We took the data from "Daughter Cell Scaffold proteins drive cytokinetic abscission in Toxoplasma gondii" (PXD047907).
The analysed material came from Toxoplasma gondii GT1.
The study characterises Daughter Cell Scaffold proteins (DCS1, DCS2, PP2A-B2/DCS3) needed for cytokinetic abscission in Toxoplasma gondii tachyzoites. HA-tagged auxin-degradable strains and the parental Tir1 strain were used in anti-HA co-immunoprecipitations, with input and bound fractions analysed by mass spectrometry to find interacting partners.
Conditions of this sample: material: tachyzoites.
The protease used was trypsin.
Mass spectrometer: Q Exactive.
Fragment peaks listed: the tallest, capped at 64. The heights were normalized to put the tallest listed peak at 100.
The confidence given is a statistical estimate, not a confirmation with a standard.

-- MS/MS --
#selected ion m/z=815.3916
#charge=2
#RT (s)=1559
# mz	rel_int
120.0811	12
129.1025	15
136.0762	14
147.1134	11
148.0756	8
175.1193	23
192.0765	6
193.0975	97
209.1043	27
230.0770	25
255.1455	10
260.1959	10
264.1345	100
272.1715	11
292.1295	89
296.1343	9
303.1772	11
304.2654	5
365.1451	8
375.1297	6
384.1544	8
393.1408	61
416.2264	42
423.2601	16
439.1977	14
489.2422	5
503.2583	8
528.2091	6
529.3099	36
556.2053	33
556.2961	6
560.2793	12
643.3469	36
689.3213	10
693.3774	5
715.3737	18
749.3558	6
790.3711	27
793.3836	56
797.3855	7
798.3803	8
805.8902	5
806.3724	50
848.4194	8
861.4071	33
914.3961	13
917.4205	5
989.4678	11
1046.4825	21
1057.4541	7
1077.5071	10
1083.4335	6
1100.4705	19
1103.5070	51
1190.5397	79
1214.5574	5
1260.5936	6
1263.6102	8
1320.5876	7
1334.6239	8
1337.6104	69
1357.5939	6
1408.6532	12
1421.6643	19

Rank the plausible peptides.
AHSASVNDVAFDPSGR
Estimated confidence: 90%
Alternative assignments: n/a

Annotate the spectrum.
parent-18(2+) 806.3724, y4 416.2264, b2 209.1043, y1 175.1193, y14 1421.6643, F immonium 120.0811, y10 1077.5071, b3 296.1343, y13 1334.6239, y12 1263.6102, y8 848.4194, y7 749.3558, b12 1214.5574

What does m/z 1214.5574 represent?
Assignment for m/z 1214.5574: b12, i.e. the first 12 residues (AHSASVNDVAFD), charge 1+.